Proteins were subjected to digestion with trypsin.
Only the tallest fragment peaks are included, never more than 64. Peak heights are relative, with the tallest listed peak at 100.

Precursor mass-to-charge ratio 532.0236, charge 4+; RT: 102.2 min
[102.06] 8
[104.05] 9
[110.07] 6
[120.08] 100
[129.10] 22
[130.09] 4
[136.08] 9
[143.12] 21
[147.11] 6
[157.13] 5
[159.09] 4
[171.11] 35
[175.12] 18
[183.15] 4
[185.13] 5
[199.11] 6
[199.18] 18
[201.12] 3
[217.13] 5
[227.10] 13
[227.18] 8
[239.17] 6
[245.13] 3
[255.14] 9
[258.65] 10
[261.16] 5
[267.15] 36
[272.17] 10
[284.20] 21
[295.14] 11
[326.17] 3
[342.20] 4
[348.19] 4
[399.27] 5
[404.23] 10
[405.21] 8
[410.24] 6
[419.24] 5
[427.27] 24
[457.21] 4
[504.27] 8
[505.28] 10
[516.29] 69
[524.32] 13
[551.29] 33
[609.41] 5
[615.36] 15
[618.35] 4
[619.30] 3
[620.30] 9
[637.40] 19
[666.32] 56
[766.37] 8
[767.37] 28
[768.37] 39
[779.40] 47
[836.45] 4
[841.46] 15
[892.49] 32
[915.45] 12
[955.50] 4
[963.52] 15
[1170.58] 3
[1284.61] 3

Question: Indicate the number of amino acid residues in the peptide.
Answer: Residues: 19.

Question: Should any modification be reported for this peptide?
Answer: No.

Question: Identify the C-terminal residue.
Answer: Arginine, R.

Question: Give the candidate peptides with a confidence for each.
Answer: KANIPIMDTGENPEVPFPR (confident, 99%)

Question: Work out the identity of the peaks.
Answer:
m/z 120.08: immonium F
m/z 516.29: y4
m/z 427.27: b4
m/z 637.40: b6
m/z 175.12: y1
m/z 841.46: y7
m/z 615.36: y5
m/z 524.32: b5
m/z 272.17: y2
m/z 258.65: y4(2+)
m/z 104.05: immonium M
m/z 255.14: y2-NH3
m/z 102.06: immonium E
m/z 410.24: b4-NH3
m/z 609.41: a6
m/z 419.24: y3
m/z 399.27: a4
m/z 457.21: internal PIMD
m/z 955.50: y8
m/z 1170.58: b11
m/z 326.17: internal PEV

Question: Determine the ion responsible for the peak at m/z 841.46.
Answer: m/z 841.46, ion y7, the last 7 residues (PEVPFPR), charge 1+.